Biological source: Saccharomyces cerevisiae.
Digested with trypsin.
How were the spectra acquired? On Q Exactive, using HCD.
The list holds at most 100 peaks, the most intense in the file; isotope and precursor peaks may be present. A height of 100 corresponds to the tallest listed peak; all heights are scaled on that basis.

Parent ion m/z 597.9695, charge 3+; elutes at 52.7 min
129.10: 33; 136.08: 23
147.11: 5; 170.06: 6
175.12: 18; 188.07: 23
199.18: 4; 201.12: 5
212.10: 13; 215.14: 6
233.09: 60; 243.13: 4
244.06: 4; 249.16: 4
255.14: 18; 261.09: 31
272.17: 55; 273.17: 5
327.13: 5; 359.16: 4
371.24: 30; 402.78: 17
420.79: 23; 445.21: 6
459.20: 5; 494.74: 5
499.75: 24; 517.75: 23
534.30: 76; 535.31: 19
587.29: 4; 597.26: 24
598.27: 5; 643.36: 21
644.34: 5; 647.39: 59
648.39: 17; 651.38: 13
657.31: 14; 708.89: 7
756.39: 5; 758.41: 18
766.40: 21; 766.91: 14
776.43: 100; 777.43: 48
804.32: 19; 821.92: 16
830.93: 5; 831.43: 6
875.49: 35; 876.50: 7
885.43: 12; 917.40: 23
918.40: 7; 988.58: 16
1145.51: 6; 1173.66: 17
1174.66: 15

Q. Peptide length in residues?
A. Number of residues: 15.

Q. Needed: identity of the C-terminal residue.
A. Arginine [R].

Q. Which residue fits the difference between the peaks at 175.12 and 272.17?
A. Difference 97.05, in line with proline (P) (residue mass 97.05).

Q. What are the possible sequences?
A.
- MEN(deam)DKGQLVELYVPR (high, 99%)

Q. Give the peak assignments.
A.
ion	m/z
y1	175.12
y2	272.17
y3	371.24
y4	534.30
y5	647.39
y6	776.43
y7	875.49
y8	988.58
y10	1173.66
y11 2+	651.38
y12 2+	708.89
y13 2+	766.40
y14 2+	830.93
b2	261.09
b7	804.32
b8	917.40
b10	1145.51
y2-NH3	255.14
y14-H2O 2+	821.92
a2	233.09
internal-EL-CO	215.14
internal-EL	243.13
internal-N(deam)DK	359.16
Imm-Y	136.08
y2 M+1	273.17
y4 M+1	535.31
y5 M+1	648.39
y13 2+ M+1	766.91
y6 M+1	777.43
y14 2+ M+1	831.43
y7 M+1	876.50
b8 M+1	918.40
y10 M+1	1174.66

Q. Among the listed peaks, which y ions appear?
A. y1, y2, y3, y4, y5, y6, y7, y8, y10, y11, y12, y13 and y14.

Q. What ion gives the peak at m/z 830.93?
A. Assignment for m/z 830.93: y14 2+, i.e. the last 14 residues (ENDKGQLVELYVPR), charge 2+.